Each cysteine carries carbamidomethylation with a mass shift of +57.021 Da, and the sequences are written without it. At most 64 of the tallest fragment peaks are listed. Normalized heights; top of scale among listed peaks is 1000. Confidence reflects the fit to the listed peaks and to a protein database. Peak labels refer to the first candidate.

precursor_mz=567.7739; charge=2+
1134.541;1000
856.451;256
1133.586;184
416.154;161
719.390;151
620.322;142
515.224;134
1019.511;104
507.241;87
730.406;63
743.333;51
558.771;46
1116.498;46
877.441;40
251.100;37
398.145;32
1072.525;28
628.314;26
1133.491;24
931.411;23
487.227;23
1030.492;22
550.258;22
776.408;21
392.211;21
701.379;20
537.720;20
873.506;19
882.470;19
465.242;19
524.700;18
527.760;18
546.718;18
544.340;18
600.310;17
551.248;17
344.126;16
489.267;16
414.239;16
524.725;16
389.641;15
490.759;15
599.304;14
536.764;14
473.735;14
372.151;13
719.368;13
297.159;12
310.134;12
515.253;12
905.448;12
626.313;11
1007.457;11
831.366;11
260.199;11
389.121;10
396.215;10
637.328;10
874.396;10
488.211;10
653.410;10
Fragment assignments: 251.100 a_2, 392.211 y_4, 398.145 b_3-H2O, 416.154 b_3, 465.242 internal-HVIN[+0.9840], 487.227 a_4, 507.241 y_5, 515.224 b_4, 558.771 precursor-H2O^2+, 600.310 a_5, 620.322 y_6, 628.314 b_5, 701.379 y_7-H2O, 719.390 y_7, 743.333 b_6, 856.451 y_8, 931.411 b_8, 1019.511 y_9, 1134.541 precursor
Likeliest peptide: DYHVIN[+0.9840]STGK (prob. 99%)
Chemical formula: C49H75N13O18; Monoisotopic mass: 1133.5353 Da; Mass error: -1.8 ppm; Explained intensity: 72%; Backbone bonds with an ion: 7 of 9; Observed mass: 1133.533 Da; Residues the ladder does not order: S7-T8, G9-K10

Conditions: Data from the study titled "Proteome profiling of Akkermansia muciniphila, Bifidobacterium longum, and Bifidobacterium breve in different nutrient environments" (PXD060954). Organism: Akkermansia muciniphila ATCC BAA-835. Sample conditions: strain: ATCC BAA-835; treatment: monoculture; medium: BHI base medium; material: cell pellet; time: 24 h. Proteolytic enzyme: trypsin. Instrument | timsTOF Pro.